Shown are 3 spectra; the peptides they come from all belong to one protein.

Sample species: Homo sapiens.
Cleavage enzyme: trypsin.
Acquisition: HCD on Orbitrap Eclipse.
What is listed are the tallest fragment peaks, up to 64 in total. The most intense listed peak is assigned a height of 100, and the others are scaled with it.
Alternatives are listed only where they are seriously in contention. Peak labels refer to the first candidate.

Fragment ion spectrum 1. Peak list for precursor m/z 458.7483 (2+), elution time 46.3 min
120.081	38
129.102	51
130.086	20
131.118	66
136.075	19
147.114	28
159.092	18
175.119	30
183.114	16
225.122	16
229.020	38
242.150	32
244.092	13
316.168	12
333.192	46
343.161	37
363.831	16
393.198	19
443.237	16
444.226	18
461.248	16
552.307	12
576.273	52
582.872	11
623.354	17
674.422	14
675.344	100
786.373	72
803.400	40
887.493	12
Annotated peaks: 147.11 y1 | 333.19 y2 | 461.25 y3 | 576.27 y4 | 675.34 y5 | 803.40 y6 | 242.15 b2 | 129.10 y1-H2O | 130.09 y1-NH3 | 316.17 y2-NH3 | 443.24 y3-H2O | 444.23 y3-NH3 | 786.37 y6-NH3 | 393.20 y6-H2O^2 | 225.12 b2-NH3 | 244.09 internal-DQ | 343.16 internal-QVD | 159.09 immonium W
Match: LQVDQWK (0.99)

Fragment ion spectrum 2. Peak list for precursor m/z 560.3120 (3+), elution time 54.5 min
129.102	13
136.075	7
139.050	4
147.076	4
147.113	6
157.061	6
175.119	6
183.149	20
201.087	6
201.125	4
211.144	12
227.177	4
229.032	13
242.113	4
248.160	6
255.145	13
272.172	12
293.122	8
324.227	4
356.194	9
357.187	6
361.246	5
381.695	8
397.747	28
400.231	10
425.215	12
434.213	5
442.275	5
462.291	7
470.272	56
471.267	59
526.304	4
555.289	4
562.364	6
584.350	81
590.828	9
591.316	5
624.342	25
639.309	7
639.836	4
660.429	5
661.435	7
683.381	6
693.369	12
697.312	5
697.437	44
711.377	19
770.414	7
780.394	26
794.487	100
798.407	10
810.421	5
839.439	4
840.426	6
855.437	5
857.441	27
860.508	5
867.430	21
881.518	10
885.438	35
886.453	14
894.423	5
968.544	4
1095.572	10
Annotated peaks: 175.12 y1 | 272.17 y2 | 400.23 y3 | 471.27 y4 | 584.35 y5 | 697.44 y6 | 794.49 y7 | 397.75 y7^2 | 881.52 y8 | 968.54 y9 | 357.19 b3 | 470.27 b4 | 624.34 b6 | 711.38 b7 | 356.19 b7^2 | 798.41 b8 | 885.44 b9 | 1095.57 b11 | 255.15 y2-NH3 | 693.37 b7-H2O | 780.39 b8-H2O | 867.43 b9-H2O | 434.21 b9-H2O^2 | 442.28 a4 | 683.38 a7 | 770.41 a8 | 857.44 a9 | 183.15 internal-LP-CO | 201.09 internal-AE | 211.14 internal-LP | 227.18 internal-LL | 242.11 internal-PGS | 324.23 internal-PLL
Match: RAELPGSSSPLLAQPR (0.99)

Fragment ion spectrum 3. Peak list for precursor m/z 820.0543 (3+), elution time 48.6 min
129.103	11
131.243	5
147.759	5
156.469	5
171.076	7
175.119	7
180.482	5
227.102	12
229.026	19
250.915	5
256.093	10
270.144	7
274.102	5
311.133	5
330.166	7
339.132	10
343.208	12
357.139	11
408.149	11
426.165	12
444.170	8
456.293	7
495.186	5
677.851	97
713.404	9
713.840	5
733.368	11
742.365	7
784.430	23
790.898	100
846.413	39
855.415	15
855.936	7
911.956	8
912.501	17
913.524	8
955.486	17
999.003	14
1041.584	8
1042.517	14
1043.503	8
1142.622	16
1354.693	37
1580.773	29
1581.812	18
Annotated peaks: 175.12 y1 | 343.21 y3 | 456.29 y4 | 713.40 y6 | 784.43 y7 | 1041.58 y9 | 1142.62 y10 | 1354.69 y12 | 677.85 y12^2 | 742.37 y13^2 | 1580.77 y14 | 790.90 y14^2 | 855.42 y15^2 | 911.96 y16^2 | 955.49 y17^2 | 999.00 y18^2 | 1042.52 y19^2 | 274.10 b3 | 733.37 y13-H2O^2 | 846.41 y15-H2O^2 | 256.09 b3-H2O | 357.14 b4-H2O | 444.17 b5-H2O | 227.10 internal-EP | 330.17 internal-SLE
Match: EGSTSSSLEPEPDTEKAQELPAR (0.99)

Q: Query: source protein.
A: Rho GTPase-activating protein 39 (ARHGAP39, Q9C0H5).

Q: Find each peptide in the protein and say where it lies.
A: EGSTSSSLEPEPDTEKAQELPAR (133-155), RAELPGSSSPLLAQPR (278-293), LQVDQWK (945-951).

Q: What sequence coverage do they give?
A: 46 of 1083 residues covered (4%).